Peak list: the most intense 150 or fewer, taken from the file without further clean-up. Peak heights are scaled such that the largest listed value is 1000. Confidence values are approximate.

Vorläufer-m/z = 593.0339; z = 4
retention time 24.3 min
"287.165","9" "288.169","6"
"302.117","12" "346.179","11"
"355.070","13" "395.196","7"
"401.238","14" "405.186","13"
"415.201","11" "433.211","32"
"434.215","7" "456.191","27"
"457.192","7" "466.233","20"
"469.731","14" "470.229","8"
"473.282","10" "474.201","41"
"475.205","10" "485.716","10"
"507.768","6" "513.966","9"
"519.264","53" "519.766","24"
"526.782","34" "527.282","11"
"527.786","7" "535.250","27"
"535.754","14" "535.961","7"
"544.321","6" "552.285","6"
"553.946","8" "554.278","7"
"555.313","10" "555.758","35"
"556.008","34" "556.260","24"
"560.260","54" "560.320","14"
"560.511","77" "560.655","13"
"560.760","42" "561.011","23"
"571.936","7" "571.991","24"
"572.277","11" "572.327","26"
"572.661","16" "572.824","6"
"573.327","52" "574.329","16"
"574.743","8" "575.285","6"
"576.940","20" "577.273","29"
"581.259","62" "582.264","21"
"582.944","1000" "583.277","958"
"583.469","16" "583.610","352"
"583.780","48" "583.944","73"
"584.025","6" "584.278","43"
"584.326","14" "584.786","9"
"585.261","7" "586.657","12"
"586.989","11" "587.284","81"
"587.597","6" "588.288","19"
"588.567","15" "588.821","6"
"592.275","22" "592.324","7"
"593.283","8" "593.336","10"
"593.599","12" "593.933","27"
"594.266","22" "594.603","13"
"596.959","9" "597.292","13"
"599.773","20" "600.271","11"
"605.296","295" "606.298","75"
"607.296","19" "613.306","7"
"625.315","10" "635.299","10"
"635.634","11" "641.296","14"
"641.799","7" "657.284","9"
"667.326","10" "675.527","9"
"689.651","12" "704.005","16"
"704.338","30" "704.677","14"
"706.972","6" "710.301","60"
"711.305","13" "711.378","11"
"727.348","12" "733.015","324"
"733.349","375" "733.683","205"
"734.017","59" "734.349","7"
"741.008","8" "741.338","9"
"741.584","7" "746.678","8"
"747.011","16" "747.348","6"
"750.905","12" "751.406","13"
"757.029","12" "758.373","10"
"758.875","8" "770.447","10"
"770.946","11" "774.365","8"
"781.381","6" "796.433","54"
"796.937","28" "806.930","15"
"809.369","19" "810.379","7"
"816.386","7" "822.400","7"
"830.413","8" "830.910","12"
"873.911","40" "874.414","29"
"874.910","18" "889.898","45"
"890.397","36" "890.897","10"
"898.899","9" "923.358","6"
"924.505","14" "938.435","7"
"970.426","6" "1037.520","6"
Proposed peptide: RYNM(ox)EVRQHAFNANGVSNVF (0.60)
Measured neutral mass: 2368.106 Da
Assigned peaks:
466.233 → y4
830.413 → y15^2
553.946 → y15^3
596.959 → y16^3 +E
581.259 → b4
710.301 → b5 +E
809.369 → b6 +V
405.186 → b6^2
635.299 → b16^3
605.296 → y6-NH3
554.278 → y15^3 13C
582.264 → b4 13C
597.292 → y16^3 13C
606.298 → y6-NH3 13C
607.296 → y6-NH3 13C2
635.634 → b16^3 13C
711.305 → b5 13C
810.379 → b6 13C
830.910 → y15^2 13C

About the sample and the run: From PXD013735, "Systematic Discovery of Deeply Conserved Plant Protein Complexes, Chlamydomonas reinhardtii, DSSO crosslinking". Sample origin: Chlamydomonas reinhardtii. Experimental condition: run type: fraction series; strain: UTEX 90; material: whole-cell native extract; treatment: DSSO crosslinking (0.5 mM, 1 hour); extract: size exclusion chromatography fraction of native extract; fraction: SEC fraction 16. The peptides come from proteins digested with chymotrypsin. Measured on Orbitrap Fusion Lumos (CID).